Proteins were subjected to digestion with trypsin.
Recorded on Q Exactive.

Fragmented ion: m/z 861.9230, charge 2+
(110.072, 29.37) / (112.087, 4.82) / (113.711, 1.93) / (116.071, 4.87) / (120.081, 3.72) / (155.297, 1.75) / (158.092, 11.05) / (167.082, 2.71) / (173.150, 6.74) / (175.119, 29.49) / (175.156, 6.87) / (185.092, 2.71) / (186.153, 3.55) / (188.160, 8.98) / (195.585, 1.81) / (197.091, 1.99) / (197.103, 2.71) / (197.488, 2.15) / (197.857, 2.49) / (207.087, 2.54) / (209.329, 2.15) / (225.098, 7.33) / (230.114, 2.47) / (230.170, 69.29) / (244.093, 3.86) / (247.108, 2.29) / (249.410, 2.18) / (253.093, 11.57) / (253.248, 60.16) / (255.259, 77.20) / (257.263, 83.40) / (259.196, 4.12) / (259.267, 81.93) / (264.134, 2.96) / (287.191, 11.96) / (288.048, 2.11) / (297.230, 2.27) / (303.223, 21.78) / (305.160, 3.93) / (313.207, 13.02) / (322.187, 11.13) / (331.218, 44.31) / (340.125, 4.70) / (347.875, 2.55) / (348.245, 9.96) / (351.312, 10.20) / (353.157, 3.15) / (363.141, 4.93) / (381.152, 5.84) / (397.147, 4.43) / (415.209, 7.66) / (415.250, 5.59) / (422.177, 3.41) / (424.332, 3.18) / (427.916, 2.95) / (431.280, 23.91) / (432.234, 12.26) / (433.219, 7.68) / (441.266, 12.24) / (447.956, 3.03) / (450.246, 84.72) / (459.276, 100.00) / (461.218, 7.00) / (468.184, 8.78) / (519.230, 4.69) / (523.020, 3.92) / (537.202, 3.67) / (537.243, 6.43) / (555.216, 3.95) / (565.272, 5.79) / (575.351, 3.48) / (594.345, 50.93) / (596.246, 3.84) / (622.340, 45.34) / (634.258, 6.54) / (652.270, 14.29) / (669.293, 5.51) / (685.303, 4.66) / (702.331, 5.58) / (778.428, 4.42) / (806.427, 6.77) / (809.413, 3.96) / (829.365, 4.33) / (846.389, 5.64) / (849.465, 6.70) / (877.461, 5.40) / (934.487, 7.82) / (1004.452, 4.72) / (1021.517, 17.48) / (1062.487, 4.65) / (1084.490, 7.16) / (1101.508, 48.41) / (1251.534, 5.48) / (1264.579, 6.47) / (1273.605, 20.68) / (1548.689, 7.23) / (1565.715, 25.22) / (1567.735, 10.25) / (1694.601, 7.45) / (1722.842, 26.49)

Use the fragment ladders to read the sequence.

The precursor's neutral mass is 1721.831 Da, given m/z 861.9230 and charge 2+.

Beginning at water plus a proton (19.018), read the y ions from the C-terminus:
y1 175.119: +156.101 = R
y2 322.187: +147.068 = F
y3 450.246: +128.059 = Q
y4 565.272: +115.026 = D
y5 702.331: +137.059 = H
y7 846.389: +144.058 = a mass that would fit G + S
y9 1004.452: +158.063 = a mass that would fit A + S, or G + T
y10 1101.508: +97.056 = P
y11 1264.579: +163.071 = Y
Taking the last y ion from MH+ leaves 458.26 = a mass that would fit Q + T, after taking off the terminal +229.16

Beginning at a proton (1.007), read the b ions from the N-terminus:
b1 331.218: +330.211 = T with the terminal +229.16
b2 459.276: +128.058 = Q
b3 622.340: +163.064 = Y
b5 806.427: +184.087 = a mass that would fit P + S
b6 877.461: +71.034 = A
b7 934.487: +57.026 = G
b8 1021.517: +87.030 = S
b10 1273.605: +252.088 = a mass that would fit D + H
Subtract the last b ion from the whole peptide (MH+, less water): 431.22 = an unassigned stretch

Across the two ladders, b 806.427 to the complement of y 1004.452: 87.03 = S

Spectrum assigned to [+229.1629]-TQYPSAGSHDQFR (calc. 1721.832 Da).

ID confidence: 99%
Peak assignments:
459.28	b2
450.25	y3
230.17	cleaved tag
594.35	a3
1101.51	y10
622.34	b3
331.22	b1
175.12	y1
110.07	immonium H
1722.84	prec
431.28	a2
303.22	a1
1273.61	b10
1021.52	b8
432.23	y3-H2O
441.27	b2-H2O
253.09	internal HD
322.19	y2
158.09	y1-NH3
468.18	internal SHDQ
934.49	b7
433.22	y3-NH3
225.10	internal SH
1084.49	y10-NH3
806.43	b5
849.47	a6
1264.58	y11
537.24	internal PSAGSH
381.15	internal HDQ
565.27	y4
846.39	y7
702.33	y5
877.46	b6
112.09	immonium R-NH3
1004.45	y9
340.13	internal SHD
685.30	y5-NH3
397.15	internal GSHD
778.43	a5
829.37	y7-NH3
305.16	y2-NH3
244.09	internal DQ
120.08	immonium F
353.16	internal AGSH
185.09	internal PS
197.10	internal SH-CO
167.08	internal PS-H2O
207.09	internal SH-H2O